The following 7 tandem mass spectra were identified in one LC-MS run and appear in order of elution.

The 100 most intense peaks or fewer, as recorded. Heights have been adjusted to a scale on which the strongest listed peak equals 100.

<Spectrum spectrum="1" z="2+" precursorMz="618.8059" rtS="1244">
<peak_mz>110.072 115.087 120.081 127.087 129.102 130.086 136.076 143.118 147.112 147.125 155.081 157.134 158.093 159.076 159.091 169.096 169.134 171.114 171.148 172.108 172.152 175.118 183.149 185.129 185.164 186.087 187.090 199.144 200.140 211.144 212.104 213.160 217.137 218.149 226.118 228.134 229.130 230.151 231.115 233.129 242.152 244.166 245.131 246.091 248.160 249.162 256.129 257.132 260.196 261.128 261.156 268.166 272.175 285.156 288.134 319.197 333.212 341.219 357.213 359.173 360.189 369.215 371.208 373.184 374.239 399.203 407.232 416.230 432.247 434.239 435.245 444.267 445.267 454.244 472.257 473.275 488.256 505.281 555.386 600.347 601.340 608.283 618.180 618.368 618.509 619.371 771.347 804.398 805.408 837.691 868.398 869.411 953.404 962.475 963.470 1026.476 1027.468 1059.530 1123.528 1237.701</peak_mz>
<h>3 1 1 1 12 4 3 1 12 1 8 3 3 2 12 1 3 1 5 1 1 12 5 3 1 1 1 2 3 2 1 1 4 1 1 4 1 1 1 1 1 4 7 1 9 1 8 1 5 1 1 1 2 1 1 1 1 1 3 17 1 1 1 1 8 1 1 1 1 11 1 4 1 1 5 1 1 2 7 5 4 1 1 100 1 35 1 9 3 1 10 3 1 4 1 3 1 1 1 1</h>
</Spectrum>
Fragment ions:
  175.118 y1 +R
  608.283 y5
  771.347 y6 +Y
  868.398 y7 +P
  1026.476 y9 +GT
  1123.528 y10 +P
  211.144 b2 +LP
  268.166 b3 +G
  369.215 b4 +T
  158.093 y1-NH3
  229.130 y2-NH3
  804.398 y7-CH4SO
  962.475 y9-CH4SO
  1059.530 y10-CH4SO
  183.149 a2
  341.219 a4
  136.076 immonium Y
  805.408 y7-CH4SO M+1
First choice: LPGTPYQM(ox)SAR
Confidence: 99%
Monoisotopic mass: 1235.5969 Da | Mass error: +0.3 ppm | Matched intensity: 15% | Stretches of unproven order: Q7-A10

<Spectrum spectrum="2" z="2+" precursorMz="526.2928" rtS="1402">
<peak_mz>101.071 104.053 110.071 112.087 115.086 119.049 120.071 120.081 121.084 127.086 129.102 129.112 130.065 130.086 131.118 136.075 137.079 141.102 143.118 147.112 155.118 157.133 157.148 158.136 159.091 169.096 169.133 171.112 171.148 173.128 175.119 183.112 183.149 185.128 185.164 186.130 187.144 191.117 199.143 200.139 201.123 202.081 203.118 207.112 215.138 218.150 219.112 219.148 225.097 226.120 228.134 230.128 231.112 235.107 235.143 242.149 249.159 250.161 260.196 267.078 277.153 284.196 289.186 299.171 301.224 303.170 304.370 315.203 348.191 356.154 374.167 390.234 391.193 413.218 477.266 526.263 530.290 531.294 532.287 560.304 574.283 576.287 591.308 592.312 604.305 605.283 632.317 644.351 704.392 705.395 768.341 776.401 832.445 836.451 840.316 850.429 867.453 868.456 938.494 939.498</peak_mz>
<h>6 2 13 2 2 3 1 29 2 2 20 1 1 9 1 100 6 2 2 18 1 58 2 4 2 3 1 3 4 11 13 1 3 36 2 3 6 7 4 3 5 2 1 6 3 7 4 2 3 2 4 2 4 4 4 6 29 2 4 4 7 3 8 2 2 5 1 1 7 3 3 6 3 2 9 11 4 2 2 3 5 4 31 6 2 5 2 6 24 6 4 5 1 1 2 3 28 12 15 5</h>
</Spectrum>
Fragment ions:
  147.112 y1 +K
  218.150 y2 +A
  289.186 y3 +A
  390.234 y4 +T
  477.266 y5 +S
  591.308 y6 +N
  704.392 y7 +L
  867.453 y8 +Y
  938.494 y9 +A
  185.128 b2 +LA
  348.191 b3 +Y
  129.102 y1-H2O
  130.086 y1-NH3
  200.139 y2-H2O
  201.123 y2-NH3
  230.128 y5-H2O++
  574.283 y6-NH3
  850.429 y8-NH3
  157.133 a2
  202.081 internal NS
  207.112 internal AY-CO
  228.134 internal LN
  235.107 internal AY
  249.159 internal YL-CO
  277.153 internal YL
  374.167 internal NSTA
  136.075 immonium Y
  137.079 immonium Y M+1
  158.136 a2 M+1
  186.130 b2 M+1
  250.161 internal YL-CO M+1
  592.312 y6 M+1
  705.395 y7 M+1
  868.456 y8 M+1
  939.498 y9 M+1
First choice: LAYLNSTAAK
Confidence: 99%
Monoisotopic mass: 1050.5710 Da | Mass error: +0.1 ppm | Matched intensity: 67% | Stretches of unproven order: none

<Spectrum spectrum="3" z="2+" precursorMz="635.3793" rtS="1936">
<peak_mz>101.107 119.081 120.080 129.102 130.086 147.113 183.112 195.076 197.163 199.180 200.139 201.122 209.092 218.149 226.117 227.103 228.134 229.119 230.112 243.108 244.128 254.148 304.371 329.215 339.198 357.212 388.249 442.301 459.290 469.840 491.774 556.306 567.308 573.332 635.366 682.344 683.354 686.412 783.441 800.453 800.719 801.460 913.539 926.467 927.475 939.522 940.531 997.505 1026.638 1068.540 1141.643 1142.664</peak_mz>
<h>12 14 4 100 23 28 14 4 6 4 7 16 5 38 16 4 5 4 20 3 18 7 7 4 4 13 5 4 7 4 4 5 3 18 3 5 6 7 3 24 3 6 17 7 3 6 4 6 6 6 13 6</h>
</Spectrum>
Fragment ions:
  147.113 y1 +K
  218.149 y2 +A
  388.249 y4 +GI
  459.290 y5 +A
  573.332 y6 +N
  686.412 y7 +I
  800.453 y8 +N
  913.539 y9 +L
  1026.638 y10 +L
  1141.643 y11 +D
  244.128 b2 +KD
  357.212 b3 +L
  939.522 b9
  129.102 y1-H2O
  130.086 y1-NH3
  200.139 y2-H2O
  201.122 y2-NH3
  556.306 y6-NH3
  783.441 y8-NH3
  226.117 b2-H2O
  227.103 b2-NH3
  339.198 b3-H2O
  567.308 b5-NH3
  101.107 a1
  329.215 a3
  228.134 internal LN
  229.119 internal DL
  243.108 internal NAG
  801.460 y8 M+1
  940.531 b9 M+1
First choice: KDLLNINAGIAK
Confidence: 99%
Monoisotopic mass: 1268.7452 Da | Mass error: -0.9 ppm | Matched intensity: 75% | Stretches of unproven order: none

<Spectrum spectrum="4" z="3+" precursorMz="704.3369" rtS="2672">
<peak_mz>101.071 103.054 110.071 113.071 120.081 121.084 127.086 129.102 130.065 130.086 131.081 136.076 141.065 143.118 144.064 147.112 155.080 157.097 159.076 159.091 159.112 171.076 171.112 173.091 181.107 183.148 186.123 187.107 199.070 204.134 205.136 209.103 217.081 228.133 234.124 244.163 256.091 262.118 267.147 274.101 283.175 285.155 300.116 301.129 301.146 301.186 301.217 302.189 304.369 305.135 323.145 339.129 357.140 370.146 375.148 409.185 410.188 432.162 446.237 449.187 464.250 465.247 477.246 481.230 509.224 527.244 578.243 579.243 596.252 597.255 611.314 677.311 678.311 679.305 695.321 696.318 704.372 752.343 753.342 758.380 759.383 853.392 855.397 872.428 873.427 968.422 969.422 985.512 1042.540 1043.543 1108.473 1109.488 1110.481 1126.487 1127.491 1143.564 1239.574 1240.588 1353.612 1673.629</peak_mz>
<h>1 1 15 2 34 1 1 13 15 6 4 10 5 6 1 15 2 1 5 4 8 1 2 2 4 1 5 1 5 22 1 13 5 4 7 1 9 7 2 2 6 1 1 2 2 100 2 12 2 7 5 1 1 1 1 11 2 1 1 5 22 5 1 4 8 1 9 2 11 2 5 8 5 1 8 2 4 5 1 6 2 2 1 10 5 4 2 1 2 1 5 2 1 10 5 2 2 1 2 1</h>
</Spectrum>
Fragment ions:
  147.112 y1 +K
  204.134 y2 +G
  301.186 y3 +P
  464.250 y4 +Y
  611.314 y5 +F
  758.380 y6 +F
  872.428 y7 +N
  985.512 y8 +I
  1042.540 y9 +G
  209.103 b2 +HA
  323.145 b3 +N
  509.224 b4 +W
  596.252 b5 +S
  695.321 b6 +V
  752.343 b7 +G
  853.392 b8 +T
  968.422 b9 +D
  1126.487 b11 +TG
  1239.574 b12 +I
  1353.612 b13 +N
  677.311 b13++
  129.102 y1-H2O
  130.086 y1-NH3
  186.123 y2-H2O
  187.107 y2-NH3
  283.175 y3-H2O
  446.237 y4-H2O
  855.397 y7-NH3
  305.135 b3-H2O
  578.243 b5-H2O
  1108.473 b11-H2O
  181.107 a2
  481.230 a4
  127.086 internal PG-CO
  131.081 internal GT-CO
  141.065 internal GT-H2O
  143.118 internal GI-CO
  155.080 internal PG
  157.097 internal VG
  159.076 internal GT
  171.112 internal GI
  199.070 internal TD-H2O
  217.081 internal TD
  228.133 internal IN
  234.124 internal NF-CO
  256.091 internal GTD-H2O
  262.118 internal NF
  274.101 internal GTD
  285.155 internal GIN
  301.129 internal NW
  375.148 internal GTDT
  409.185 internal NFF
  110.071 immonium H
  120.081 immonium F
  136.076 immonium Y
  159.091 immonium W
  121.084 immonium F M+1
  205.136 y2 M+1
  302.189 y3 M+1
  410.188 internal NFF M+1
  579.243 b5-H2O M+1
  597.255 b5 M+1
  753.342 b7 M+1
  759.383 y6 M+1
  873.427 y7 M+1
  969.422 b9 M+1
  1043.543 y9 M+1
  1127.491 b11 M+1
First choice: HANWSVGTDTGINFFYPGK
Confidence: 99%
Monoisotopic mass: 2109.9908 Da | Mass error: -0.9 ppm | Matched intensity: 87% | Stretches of unproven order: H1-A2

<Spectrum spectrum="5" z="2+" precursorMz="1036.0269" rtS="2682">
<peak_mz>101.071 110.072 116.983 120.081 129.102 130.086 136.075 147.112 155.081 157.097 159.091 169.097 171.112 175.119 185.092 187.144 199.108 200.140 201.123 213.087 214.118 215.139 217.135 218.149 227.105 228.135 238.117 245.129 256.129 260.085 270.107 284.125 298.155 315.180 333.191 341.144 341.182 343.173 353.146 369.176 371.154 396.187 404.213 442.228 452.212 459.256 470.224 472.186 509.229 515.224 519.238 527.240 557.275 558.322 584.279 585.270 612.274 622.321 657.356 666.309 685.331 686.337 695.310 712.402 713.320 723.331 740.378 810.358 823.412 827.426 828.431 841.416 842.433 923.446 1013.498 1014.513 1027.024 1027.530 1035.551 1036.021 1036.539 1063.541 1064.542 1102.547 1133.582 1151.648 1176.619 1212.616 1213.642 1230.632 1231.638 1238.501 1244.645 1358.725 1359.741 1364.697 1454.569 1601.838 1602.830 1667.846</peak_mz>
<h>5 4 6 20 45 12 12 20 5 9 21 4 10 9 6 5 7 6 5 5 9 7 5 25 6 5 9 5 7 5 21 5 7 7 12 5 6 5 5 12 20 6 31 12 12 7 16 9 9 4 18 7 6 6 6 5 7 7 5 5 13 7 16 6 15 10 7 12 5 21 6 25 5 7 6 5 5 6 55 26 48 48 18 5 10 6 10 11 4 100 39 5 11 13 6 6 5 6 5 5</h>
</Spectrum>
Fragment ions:
  147.112 y1 +K
  218.149 y2 +A
  404.213 y4 +GE
  519.238 y5 +D
  666.309 y6 +F
  723.331 y7 +G
  810.358 y8 +S
  923.446 y9 +L
  1133.582 y11 +PL
  1230.632 y12 +P
  1358.725 y13 +K
  1601.838 y15 +GW
  199.108 b2 +TP
  256.129 b3 +G
  371.154 b4 +D
  470.224 b5 +V
  527.240 b6 +G
  713.320 b7 +W
  841.416 b8 +K
  1667.846 b16
  129.102 y1-H2O
  130.086 y1-NH3
  200.140 y2-H2O
  201.123 y2-NH3
  1212.616 y12-H2O
  842.433 y16-NH3++
  238.117 b3-H2O
  353.146 b4-H2O
  452.212 b5-H2O
  509.229 b6-H2O
  695.310 b7-H2O
  823.412 b8-H2O
  171.112 a2
  228.135 a3
  442.228 a5
  685.331 a7
  1027.024 precursor-H2O++
  1036.021 precursor++
  155.081 internal PG
  157.097 internal VG
  270.107 internal PGD
  315.180 internal WK
  343.173 internal VGW
  369.176 internal PGDV
  612.274 internal PGDVGW
  120.081 immonium F
  159.091 immonium W
  686.337 a7 M+1
  1027.530 precursor-H2O++ M+1
  1231.638 y12 M+1
  1602.830 y15 M+1
First choice: TPGDVGWKPPLLSGFDGEAK
Confidence: 99%
Monoisotopic mass: 2070.0422 Da | Mass error: -1.4 ppm | Matched intensity: 61% | Stretches of unproven order: T1-P2, P10-L11, G17-E18

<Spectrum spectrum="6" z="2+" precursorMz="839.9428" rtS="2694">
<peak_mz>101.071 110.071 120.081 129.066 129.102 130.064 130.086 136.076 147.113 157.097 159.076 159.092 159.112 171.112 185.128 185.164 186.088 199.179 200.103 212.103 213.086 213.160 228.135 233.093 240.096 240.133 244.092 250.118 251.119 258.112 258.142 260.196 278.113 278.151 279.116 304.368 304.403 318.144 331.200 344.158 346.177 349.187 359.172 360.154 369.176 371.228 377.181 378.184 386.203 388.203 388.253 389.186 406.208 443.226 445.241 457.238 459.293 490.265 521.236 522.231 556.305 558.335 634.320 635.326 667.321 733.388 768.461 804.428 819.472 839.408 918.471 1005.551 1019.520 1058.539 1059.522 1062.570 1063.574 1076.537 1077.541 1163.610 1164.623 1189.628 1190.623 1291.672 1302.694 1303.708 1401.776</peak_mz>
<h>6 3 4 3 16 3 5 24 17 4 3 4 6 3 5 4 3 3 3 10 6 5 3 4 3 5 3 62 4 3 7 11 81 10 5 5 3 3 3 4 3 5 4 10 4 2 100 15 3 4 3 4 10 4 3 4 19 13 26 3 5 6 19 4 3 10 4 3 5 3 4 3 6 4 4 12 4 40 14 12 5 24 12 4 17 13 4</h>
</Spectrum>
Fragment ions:
  147.113 y1 +K
  278.151 y2 +M
  406.208 y3 +Q
  521.236 y4 +D
  634.320 y5 +I
  733.388 y6 +V
  804.428 y7 +A
  918.471 y8 +N
  1019.520 y9 +T
  1076.537 y10 +G
  1189.628 y11 +L
  1302.694 y12 +L
  1401.776 y13 +V
  278.113 b2 +NY
  377.181 b3 +V
  490.265 b4 +L
  129.102 y1-H2O
  130.086 y1-NH3
  388.203 y3-H2O
  389.186 y3-NH3
  1058.539 y10-H2O
  1059.522 y10-NH3
  359.172 b3-H2O
  360.154 b3-NH3
  250.118 a2
  349.187 a3
  159.076 internal GT
  171.112 internal LG
  185.164 internal VL-CO
  186.088 internal NA
  213.160 internal VL
  244.092 internal DQ
  344.158 internal GTNA
  386.203 internal LGTN
  101.071 immonium Q
  136.076 immonium Y
  251.119 a2 M+1
  279.116 b2 M+1
  378.184 b3 M+1
  635.326 y5 M+1
  1077.541 y10 M+1
  1190.623 y11 M+1
  1303.708 y12 M+1
First choice: NYVLLGTNAVIDQMK
Confidence: 99%
Monoisotopic mass: 1677.8760 Da | Mass error: -2.9 ppm | Matched intensity: 75% | Stretches of unproven order: N1-Y2

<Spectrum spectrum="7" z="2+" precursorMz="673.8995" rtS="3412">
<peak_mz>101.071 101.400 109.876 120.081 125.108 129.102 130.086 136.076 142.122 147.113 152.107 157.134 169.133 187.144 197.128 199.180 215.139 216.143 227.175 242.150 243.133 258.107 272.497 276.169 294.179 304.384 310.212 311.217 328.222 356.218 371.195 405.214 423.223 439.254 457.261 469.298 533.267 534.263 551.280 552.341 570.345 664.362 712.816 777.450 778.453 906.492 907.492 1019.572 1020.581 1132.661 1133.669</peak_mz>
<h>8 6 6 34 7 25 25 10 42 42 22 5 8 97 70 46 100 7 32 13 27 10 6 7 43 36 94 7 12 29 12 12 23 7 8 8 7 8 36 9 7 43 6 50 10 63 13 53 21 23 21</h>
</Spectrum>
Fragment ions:
  147.113 y1 +K
  294.179 y2 +F
  423.223 y3 +E
  551.280 y4 +Q
  664.362 y5 +L
  777.450 y6 +L
  906.492 y7 +E
  1019.572 y8 +L
  1132.661 y9 +L
  215.139 b2 +LT
  328.222 b3 +L
  570.345 b5 +LE
  129.102 y1-H2O
  130.086 y1-NH3
  276.169 y2-H2O
  405.214 y3-H2O
  533.267 y4-H2O
  534.263 y4-NH3
  197.128 b2-H2O
  310.212 b3-H2O
  552.341 b5-H2O
  187.144 a2
  199.180 internal LL-CO
  227.175 internal LL
  242.150 internal LQ
  243.133 internal LE
  258.107 internal QE
  356.218 internal LLE
  457.261 internal TLLE
  469.298 internal LLEL
  101.071 immonium Q
  120.081 immonium F
  216.143 b2 M+1
  311.217 b3-H2O M+1
  778.453 y6 M+1
  907.492 y7 M+1
  1020.581 y8 M+1
  1133.669 y9 M+1
First choice: LTLLELLQEFK
Confidence: 99%
Monoisotopic mass: 1345.7857 Da | Mass error: -0.9 ppm | Matched intensity: 87% | Stretches of unproven order: L1-T2

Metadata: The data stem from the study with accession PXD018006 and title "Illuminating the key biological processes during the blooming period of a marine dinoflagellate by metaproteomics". Species of origin: Prorocentrum donghaiense. Proteolytic enzyme: trypsin. Precursors were fragmented using HCD; instrument: Q Exactive HF.